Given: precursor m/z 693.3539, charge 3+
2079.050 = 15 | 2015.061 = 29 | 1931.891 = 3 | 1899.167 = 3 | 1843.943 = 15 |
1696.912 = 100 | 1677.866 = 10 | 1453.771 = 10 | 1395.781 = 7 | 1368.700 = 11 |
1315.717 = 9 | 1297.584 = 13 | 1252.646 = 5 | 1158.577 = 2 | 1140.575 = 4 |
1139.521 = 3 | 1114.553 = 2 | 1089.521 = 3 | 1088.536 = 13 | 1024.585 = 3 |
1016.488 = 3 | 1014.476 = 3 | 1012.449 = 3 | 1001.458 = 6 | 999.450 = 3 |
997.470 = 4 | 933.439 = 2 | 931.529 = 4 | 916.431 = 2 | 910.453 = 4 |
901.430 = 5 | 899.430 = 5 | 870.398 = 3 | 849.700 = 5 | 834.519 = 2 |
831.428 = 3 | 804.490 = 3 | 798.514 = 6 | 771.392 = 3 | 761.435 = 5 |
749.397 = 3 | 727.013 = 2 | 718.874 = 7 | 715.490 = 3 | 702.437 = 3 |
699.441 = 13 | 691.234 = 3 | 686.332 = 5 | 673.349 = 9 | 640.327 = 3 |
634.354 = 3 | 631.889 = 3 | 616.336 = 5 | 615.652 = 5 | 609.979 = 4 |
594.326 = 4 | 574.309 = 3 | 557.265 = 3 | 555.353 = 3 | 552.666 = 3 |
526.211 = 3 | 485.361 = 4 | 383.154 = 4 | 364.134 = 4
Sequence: FSM[+15.9949]PGFKGEGPEVDVKLPK - probable
Elemental formula: C95H148N22O28S; Theoretical neutral mass: 2077.0554 Da; Mass error: -7.5 ppm; Observed mass: 2077.040 Da
What each peak is: 1696.912 y16 | 1843.943 y17 | 699.441 y6 | 1395.781 y13 | 798.514 y7 | 364.134 b3-H2O | 634.354 y12^2 | 1024.585 y9 | 933.439 b9-CH4SO

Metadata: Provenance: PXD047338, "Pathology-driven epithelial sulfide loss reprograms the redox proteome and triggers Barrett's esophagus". Organism(s): Homo sapiens. Protease used: trypsin. The spectra were recorded on timsTOF Pro 2.